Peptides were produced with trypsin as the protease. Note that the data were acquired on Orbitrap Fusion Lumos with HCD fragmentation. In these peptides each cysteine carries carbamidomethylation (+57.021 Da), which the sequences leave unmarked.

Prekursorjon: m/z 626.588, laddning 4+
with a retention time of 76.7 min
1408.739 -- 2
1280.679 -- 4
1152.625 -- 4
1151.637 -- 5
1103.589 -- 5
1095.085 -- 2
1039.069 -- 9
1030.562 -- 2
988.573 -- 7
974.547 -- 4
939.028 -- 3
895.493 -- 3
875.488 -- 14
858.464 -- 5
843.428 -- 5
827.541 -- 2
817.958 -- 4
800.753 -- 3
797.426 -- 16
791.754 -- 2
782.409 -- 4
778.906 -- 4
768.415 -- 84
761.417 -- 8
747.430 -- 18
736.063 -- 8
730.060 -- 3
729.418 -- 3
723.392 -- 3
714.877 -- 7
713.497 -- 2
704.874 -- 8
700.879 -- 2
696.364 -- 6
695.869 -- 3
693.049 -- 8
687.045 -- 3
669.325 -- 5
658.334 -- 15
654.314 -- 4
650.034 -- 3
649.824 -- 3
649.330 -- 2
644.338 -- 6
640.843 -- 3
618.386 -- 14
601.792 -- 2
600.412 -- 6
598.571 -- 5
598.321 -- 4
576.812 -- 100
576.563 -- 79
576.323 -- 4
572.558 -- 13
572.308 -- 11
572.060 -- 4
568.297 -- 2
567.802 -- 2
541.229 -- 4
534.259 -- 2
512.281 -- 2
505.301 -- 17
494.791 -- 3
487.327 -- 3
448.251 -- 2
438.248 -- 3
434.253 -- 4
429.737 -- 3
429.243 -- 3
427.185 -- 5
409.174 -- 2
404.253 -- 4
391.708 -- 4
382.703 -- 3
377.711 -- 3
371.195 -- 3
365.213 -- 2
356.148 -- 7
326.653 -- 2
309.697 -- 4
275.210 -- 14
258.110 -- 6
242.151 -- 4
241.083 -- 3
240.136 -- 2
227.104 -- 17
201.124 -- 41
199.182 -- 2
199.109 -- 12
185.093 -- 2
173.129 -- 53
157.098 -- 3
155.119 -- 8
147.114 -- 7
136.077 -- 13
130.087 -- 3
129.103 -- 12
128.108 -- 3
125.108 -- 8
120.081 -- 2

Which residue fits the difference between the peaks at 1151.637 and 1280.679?
A difference of 129.042 is observed; it matches glutamate (E), residue mass 129.043.

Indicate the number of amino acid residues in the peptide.
21 residues in total.

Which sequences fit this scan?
{"LSPEEANKLIQEYLQELTEKK": 0.99}

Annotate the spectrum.
129.103 [y1-H2O]; 130.087 [y1-NH3]; 136.077 [imm(Y)]; 147.114 [y1]; 157.098 [int SP-CO]; 173.129 [a2]; 185.093 [int SP]; 199.109 [int PE-CO]; 201.124 [b2]; 227.104 [int PE]; 242.151 [int IQ]; 258.110 [int QE]; 275.210 [y2]; 309.697 [y5++]; 356.148 [int PEE]; 365.213 [y6-H2O++]; 371.195 [int IQE]; 404.253 [y3]; 427.185 [int PEEA]; 429.243 [y7-H2O++]; 429.737 [y7-NH3++]; 438.248 [y7++]; 494.791 [y8++]; 505.301 [y4]; 534.259 [int IQEY]; 541.229 [int PEEAN]; 576.323 [y9++]; 576.563 [y19++++]; 576.812 [y19++++ M+1]; 598.321 [y20++++]; 598.571 [y20++++ M+1]; 618.386 [y5]; 640.843 [y10++]; 650.034 [y16+++]; 669.325 [int PEEANK]; 693.049 [y17+++]; 695.869 [y11-H2O++]; 696.364 [y11-NH3++]; 704.874 [y11++]; 729.418 [y6-H2O]; 736.063 [y18+++]; 747.430 [y6]; 761.417 [y12++]; 768.415 [y19+++]; 797.426 [y20+++]; 817.958 [y13++]; 858.464 [y7-NH3]; 875.488 [y7]; 939.028 [y15++]; 974.547 [y16++]; 988.573 [y8]; 1030.562 [y17-NH3++]; 1039.069 [y17++]; 1095.085 [y18-NH3++]; 1103.589 [y18++]; 1151.637 [y9]; 1280.679 [y10]; 1408.739 [y11]